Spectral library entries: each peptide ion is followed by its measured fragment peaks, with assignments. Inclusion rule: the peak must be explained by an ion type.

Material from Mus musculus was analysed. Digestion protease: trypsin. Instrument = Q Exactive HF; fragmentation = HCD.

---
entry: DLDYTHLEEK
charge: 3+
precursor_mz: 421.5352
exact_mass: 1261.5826
ions:
  - mz: 102.055
    ab: 3.5
    ann: "Imm-E"
  - mz: 110.072
    ab: 15.3
    ann: "Imm-H"
  - mz: 129.102
    ab: 15.5
    ann: "y1-H2O"
  - mz: 130.086
    ab: 12.3
    ann: "y1-NH3"
  - mz: 136.076
    ab: 17.7
    ann: "Imm-Y"
  - mz: 147.113
    ab: 19.6
    ann: "y1"
  - mz: 201.123
    ab: 100.0
    ann: "a2"
  - mz: 229.119
    ab: 2.9
    ann: "b2"
  - mz: 258.145
    ab: 4.4
    ann: "y2-H2O"
  - mz: 276.156
    ab: 3.0
    ann: "y2"
  - mz: 328.174
    ab: 3.5
    ann: "y5 2+"
  - mz: 352.199
    ab: 1.7
    ann: "internal THL"
  - mz: 378.699
    ab: 4.1
    ann: "y6 2+"
  - mz: 380.194
    ab: 1.0
    ann: "internal HLE"
  - mz: 387.190
    ab: 2.3
    ann: "y3-H2O"
  - mz: 451.225
    ab: 1.1
    ann: "y7-H2O 2+"
  - mz: 460.230
    ab: 3.4
    ann: "y7 2+"
  - mz: 481.241
    ab: 1.1
    ann: "internal THLE"
  - mz: 509.237
    ab: 1.9
    ann: "internal HLEE"
  - mz: 517.742
    ab: 4.7
    ann: "y8 2+"
  - mz: 655.340
    ab: 5.0
    ann: "y5"
  - mz: 756.387
    ab: 6.5
    ann: "y6"
Reliability: 0.99

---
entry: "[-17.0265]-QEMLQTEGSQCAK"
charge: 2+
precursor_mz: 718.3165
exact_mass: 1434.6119
ions:
  - mz: 101.071
    ab: 5.0
    ann: "Imm-Q"
  - mz: 104.053
    ab: 16.9
    ann: "Imm-M"
  - mz: 129.102
    ab: 77.7
    ann: "y1-H2O"
  - mz: 130.087
    ab: 52.9
    ann: "y1-NH3"
  - mz: 147.113
    ab: 100.0
    ann: "y1"
  - mz: 200.140
    ab: 21.6
    ann: "y2-H2O"
  - mz: 218.150
    ab: 83.6
    ann: "y2"
  - mz: 321.156
    ab: 20.1
    ann: "y3"
  - mz: 372.123
    ab: 28.7
    ann: "b3"
  - mz: 593.275
    ab: 13.4
    ann: "y6"
  - mz: 722.310
    ab: 8.5
    ann: "y7"
  - mz: 823.366
    ab: 35.6
    ann: "y8"
  - mz: 934.404
    ab: 11.4
    ann: "y9-NH3"
  - mz: 951.429
    ab: 12.9
    ann: "y9"
Reliability: 0.99

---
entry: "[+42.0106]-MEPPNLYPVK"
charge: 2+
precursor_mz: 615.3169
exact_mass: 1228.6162
ions:
  - mz: 102.055
    ab: 53.1
    ann: "Imm-E"
  - mz: 104.053
    ab: 26.0
    ann: "Imm-M"
  - mz: 129.103
    ab: 61.0
    ann: "y1-H2O"
  - mz: 130.087
    ab: 41.9
    ann: "y1-NH3"
  - mz: 136.076
    ab: 33.5
    ann: "Imm-Y"
  - mz: 146.064
    ab: 30.2
    ann: "a1"
  - mz: 147.113
    ab: 75.9
    ann: "y1"
  - mz: 174.058
    ab: 33.6
    ann: "b1"
  - mz: 246.181
    ab: 4.4
    ann: "y2"
  - mz: 303.103
    ab: 10.1
    ann: "b2"
  - mz: 309.156
    ab: 4.4
    ann: "internal PPN"
  - mz: 343.234
    ab: 36.4
    ann: "y3"
  - mz: 415.744
    ab: 24.7
    ann: "y7 2+"
  - mz: 422.241
    ab: 9.3
    ann: "internal PPNL"
  - mz: 464.270
    ab: 100.0
    ann: "y8 2+"
  - mz: 488.251
    ab: 4.6
    ann: "internal PNLY"
  - mz: 506.298
    ab: 18.4
    ann: "y4"
  - mz: 585.305
    ab: 40.5
    ann: "internal PPNLY"
  - mz: 619.381
    ab: 4.7
    ann: "y5"
  - mz: 830.480
    ab: 43.8
    ann: "y7"
  - mz: 927.531
    ab: 52.6
    ann: "y8"
Reliability: 0.99

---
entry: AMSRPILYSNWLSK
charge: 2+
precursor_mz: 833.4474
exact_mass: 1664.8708
ions:
  - mz: 129.103
    ab: 53.7
    ann: "y1-H2O"
  - mz: 130.087
    ab: 20.0
    ann: "y1-NH3"
  - mz: 136.076
    ab: 17.6
    ann: "Imm-Y"
  - mz: 147.113
    ab: 43.7
    ann: "y1"
  - mz: 159.092
    ab: 100.0
    ann: "Imm-W"
  - mz: 175.090
    ab: 8.5
    ann: "a2"
  - mz: 201.124
    ab: 20.6
    ann: "internal LS"
  - mz: 202.084
    ab: 4.3
    ann: "internal SN"
  - mz: 203.086
    ab: 5.9
    ann: "b2"
  - mz: 216.135
    ab: 18.8
    ann: "y2-H2O"
  - mz: 234.145
    ab: 93.8
    ann: "y2"
  - mz: 347.229
    ab: 29.5
    ann: "y3"
  - mz: 446.221
    ab: 18.5
    ann: "b4"
  - mz: 466.756
    ab: 7.5
    ann: "b8 2+"
  - mz: 533.310
    ab: 10.2
    ann: "y4"
  - mz: 558.287
    ab: 5.7
    ann: "b10-H2O 2+"
  - mz: 558.792
    ab: 6.2
    ann: "b10-H2O 2+ M+1"
  - mz: 647.352
    ab: 7.0
    ann: "y5"
  - mz: 656.356
    ab: 8.8
    ann: "b6"
  - mz: 660.334
    ab: 14.7
    ann: "b11 2+"
  - mz: 734.390
    ab: 11.1
    ann: "y6"
  - mz: 751.878
    ab: 4.6
    ann: "b13-NH3 2+"
  - mz: 769.444
    ab: 18.8
    ann: "b7"
  - mz: 824.440
    ab: 18.2
    ann: "p-H2O 2+"
  - mz: 824.934
    ab: 31.4
    ann: "p-NH3 2+"
  - mz: 897.448
    ab: 7.0
    ann: "y7"
  - mz: 932.503
    ab: 21.9
    ann: "b8"
  - mz: 1001.515
    ab: 6.1
    ann: "b9-H2O"
  - mz: 1010.529
    ab: 6.2
    ann: "y8"
  - mz: 1019.537
    ab: 15.5
    ann: "b9"
  - mz: 1105.582
    ab: 6.5
    ann: "a10"
  - mz: 1133.579
    ab: 78.7
    ann: "b10"
  - mz: 1220.667
    ab: 13.9
    ann: "y10"
  - mz: 1291.668
    ab: 20.4
    ann: "a11"
  - mz: 1319.660
    ab: 35.8
    ann: "b11"
  - mz: 1404.748
    ab: 19.9
    ann: "a12"
  - mz: 1432.740
    ab: 35.0
    ann: "b12"
  - mz: 1519.773
    ab: 12.3
    ann: "b13"
Reliability: 0.99